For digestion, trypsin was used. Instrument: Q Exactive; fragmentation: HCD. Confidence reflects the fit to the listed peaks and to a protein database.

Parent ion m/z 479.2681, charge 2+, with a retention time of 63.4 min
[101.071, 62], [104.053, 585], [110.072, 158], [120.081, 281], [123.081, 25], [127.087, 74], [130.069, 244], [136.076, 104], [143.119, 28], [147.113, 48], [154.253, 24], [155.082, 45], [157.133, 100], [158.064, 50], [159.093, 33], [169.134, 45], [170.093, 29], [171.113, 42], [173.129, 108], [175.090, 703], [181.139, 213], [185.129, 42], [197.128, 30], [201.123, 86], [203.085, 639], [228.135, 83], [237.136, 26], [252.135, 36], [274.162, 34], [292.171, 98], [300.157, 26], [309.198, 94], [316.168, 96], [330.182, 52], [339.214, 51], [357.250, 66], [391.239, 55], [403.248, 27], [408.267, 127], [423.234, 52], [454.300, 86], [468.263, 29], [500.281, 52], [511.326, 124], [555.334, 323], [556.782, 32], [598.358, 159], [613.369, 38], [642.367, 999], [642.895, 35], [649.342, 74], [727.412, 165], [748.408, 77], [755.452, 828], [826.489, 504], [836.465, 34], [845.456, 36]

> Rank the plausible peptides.
MALSFVQR(+6)
How sure: near certain, 99%

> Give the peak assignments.
181.14 y1+
309.20 y2+
408.27 y3+
555.33 y4+
642.37 y5+
755.45 y6+
826.49 y7+
203.09 b2+
316.17 b3+
649.34 b6+
292.17 y2-NH3+
391.24 y3-NH3+
175.09 a2+
157.13 internal AL-CO
173.13 internal LS-CO
185.13 internal AL
201.12 internal LS
228.14 internal VQ
101.07 immonium Q
104.05 immonium M
120.08 immonium F

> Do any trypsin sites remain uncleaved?
No.